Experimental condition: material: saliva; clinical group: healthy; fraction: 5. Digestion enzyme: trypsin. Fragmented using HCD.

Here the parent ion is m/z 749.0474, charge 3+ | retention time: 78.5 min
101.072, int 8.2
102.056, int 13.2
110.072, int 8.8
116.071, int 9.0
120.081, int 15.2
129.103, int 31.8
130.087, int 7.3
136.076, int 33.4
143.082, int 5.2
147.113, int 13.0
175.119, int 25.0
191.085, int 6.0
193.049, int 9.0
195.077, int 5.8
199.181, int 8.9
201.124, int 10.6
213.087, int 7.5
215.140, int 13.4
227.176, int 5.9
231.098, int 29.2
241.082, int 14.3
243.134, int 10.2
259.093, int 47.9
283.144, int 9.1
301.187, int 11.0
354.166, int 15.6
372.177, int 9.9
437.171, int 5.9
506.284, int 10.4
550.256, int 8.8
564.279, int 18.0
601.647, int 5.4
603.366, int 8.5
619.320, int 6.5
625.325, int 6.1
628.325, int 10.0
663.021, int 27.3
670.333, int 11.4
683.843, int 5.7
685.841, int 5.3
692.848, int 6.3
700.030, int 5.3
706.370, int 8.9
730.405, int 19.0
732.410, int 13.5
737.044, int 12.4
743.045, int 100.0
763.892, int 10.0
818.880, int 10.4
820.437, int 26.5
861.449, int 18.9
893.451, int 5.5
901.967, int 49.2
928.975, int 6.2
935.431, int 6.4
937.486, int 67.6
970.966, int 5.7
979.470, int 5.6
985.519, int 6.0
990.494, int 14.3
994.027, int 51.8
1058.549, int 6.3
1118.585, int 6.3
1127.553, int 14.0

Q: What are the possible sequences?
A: EELAYLRKN[+0.9840]HEEEMLALR [99%]

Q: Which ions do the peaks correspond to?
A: a1 (102.056); immonium H (110.072); immonium Y (136.076); y1 (175.119); int EL-CO (215.140); a2 (231.098); b2-H2O (241.082); int EL (243.134); b2 (259.093); b3-H2O (354.166); b3 (372.177); y9++ (564.279); y5 (603.366); b10-H2O++ (619.320); y15+++ (625.325); b10++ (628.325); y16+++ (663.021); b11-H2O++ (683.843); y11++ (685.841); b11++ (692.848); y6 (732.410); parent-H2O+++ (743.045); y12++ (763.892); y13++ (820.437); y7 (861.449); y14-NH3++ (893.451); y14++ (901.967); y15-NH3++ (928.975); b15-NH3++ (935.431); y15++ (937.486); b16-NH3++ (970.966); b16++ (979.470); y16-NH3++ (985.519); y8 (990.494); y16++ (994.027); y17++ (1058.549); b9 (1118.585); y9 (1127.553)